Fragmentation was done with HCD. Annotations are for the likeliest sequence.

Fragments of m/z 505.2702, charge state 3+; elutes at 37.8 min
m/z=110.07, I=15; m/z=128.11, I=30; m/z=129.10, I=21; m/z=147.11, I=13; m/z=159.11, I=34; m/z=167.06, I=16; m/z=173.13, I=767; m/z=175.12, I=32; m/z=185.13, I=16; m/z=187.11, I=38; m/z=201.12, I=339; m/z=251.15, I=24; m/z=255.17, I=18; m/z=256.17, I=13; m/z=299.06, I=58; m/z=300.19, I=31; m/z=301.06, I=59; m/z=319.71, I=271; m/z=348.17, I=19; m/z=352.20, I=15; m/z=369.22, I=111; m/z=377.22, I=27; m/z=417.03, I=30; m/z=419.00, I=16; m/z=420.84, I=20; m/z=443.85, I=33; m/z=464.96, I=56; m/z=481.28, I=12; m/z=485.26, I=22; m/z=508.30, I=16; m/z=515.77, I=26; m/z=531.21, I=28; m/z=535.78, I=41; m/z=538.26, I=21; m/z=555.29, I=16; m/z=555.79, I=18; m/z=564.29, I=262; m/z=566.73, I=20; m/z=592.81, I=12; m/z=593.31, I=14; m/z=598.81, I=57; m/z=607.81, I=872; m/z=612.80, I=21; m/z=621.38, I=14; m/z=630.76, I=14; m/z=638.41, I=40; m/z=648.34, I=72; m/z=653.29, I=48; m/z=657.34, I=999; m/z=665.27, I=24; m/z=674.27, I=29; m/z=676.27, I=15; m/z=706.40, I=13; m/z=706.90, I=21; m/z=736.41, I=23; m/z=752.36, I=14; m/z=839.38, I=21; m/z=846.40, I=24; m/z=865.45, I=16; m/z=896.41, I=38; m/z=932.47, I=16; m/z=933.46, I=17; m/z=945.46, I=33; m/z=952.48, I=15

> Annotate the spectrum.
159.11 is internal VS-CO; 173.13 is a2; 175.12 is y1; 187.11 is internal VS; 201.12 is b2; 300.19 is b3; 319.71 is y5^2; 352.20 is y3-NH3; 369.22 is y3; 377.22 is y6^2; 485.26 is y8^2; 508.30 is y4-NH3; 535.78 is y9^2; 555.29 is y10-H2O^2; 555.79 is y10-H2O^2 isotope; 564.29 is y10^2; 598.81 is y11-H2O^2; 607.81 is y11^2; 621.38 is y5-NH3; 638.41 is y5; 648.34 is y12-H2O^2; 657.34 is y12^2; 736.41 is y6-NH3; 865.45 is y7-NH3; 952.48 is y8-NH3

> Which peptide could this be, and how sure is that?
SIVSGTSEDLRPPR
ID confidence: very high, 99%
Alternatives: none found

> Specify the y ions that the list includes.
y1, y3, y5, y6, y8, y9, y10, y11 and y12.

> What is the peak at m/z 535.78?
m/z 535.78 represents y9^2, namely the last 9 residues (TSEDLRPPR), charge 2+.